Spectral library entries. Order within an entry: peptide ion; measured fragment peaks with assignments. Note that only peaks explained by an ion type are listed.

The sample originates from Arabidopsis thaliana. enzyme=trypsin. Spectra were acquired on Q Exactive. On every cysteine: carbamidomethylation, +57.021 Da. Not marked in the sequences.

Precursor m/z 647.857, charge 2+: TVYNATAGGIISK
517.34	7	y5
549.27	6	b5
574.36	26	y6
645.39	35	y7
746.44	57	y8
817.48	52	y9
931.52	57	y10
1077.56	17	y11-NH3
1094.59	100	y11
Conf.: very strong, 99%